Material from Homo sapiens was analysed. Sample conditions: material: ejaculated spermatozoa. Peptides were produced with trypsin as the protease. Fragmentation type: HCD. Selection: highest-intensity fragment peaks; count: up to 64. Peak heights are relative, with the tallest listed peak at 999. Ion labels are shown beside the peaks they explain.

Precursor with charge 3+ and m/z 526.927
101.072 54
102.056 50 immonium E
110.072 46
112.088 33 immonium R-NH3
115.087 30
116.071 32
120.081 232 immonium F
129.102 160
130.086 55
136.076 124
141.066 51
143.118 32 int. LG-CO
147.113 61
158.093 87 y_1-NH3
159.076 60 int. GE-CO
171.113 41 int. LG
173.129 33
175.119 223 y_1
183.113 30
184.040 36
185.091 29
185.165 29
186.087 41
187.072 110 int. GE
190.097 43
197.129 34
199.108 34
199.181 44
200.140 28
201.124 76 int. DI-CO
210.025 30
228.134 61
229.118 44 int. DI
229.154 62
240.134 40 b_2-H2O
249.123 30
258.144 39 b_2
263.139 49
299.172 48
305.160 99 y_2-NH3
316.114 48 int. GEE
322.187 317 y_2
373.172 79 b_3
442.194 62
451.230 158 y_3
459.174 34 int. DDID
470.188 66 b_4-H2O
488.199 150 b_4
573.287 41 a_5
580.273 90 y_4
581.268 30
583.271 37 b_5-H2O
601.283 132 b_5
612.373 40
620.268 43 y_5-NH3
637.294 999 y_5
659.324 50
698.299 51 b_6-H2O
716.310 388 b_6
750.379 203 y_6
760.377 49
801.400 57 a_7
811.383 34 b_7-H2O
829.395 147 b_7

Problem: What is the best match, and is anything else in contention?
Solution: KEDDIDLLGEEFR
Est. probability: 0.99

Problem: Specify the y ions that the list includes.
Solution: y1, y2, y3, y4, y5 and y6.

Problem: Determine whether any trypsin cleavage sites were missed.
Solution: 1, on the C-terminal side of K1.

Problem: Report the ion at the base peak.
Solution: Assignment for m/z 637.294: y_5, i.e. the last 5 residues (GEEFR), charge 1+.

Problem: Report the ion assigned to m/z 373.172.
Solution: m/z 373.172 represents b_3, namely the first 3 residues (KED), charge 1+.